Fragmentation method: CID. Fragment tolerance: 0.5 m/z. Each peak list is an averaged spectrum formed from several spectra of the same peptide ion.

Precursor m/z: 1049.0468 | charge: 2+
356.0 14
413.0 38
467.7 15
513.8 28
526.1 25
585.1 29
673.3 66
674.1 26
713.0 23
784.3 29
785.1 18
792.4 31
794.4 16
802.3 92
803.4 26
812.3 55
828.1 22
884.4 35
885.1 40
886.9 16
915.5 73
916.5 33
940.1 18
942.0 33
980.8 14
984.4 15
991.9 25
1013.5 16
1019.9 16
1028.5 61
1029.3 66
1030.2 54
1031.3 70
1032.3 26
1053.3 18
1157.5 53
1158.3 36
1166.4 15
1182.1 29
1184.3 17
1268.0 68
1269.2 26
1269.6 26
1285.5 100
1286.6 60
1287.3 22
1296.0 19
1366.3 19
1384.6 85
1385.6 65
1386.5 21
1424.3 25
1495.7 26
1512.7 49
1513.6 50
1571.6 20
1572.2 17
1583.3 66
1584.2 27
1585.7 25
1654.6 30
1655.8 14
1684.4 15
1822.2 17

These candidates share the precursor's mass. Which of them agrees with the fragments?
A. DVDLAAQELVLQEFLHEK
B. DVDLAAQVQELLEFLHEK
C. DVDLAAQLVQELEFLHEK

B = DVDLAAQVQELLEFLHEK. Tally of matched b and y ions: 21 for A, 27 for B and 23 for C.

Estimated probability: 0.99
Fragment assignments: y3 at 413.0, y4 at 526.1, b6 at 585.1, y5 at 673.3, a8 or y6-18 at 784.3, y13^2 at 792.4, b8-18 at 794.4, y6 at 802.3, y6 iso1 at 803.4, b8 at 812.3, y14^2 at 828.1, y15^2 at 884.4, y7 at 915.5, y7 iso1 at 916.5, y16^2 at 942.0, y17^2 at 991.9, y8 at 1028.5, y9 at 1157.5, y9 iso1 at 1158.3, y10 at 1285.5, y10 iso1 at 1286.6, y11 at 1384.6, y11 iso1 at 1385.6, y12-17 at 1495.7, y12 at 1512.7, y12 iso1 at 1513.6, b14 at 1571.6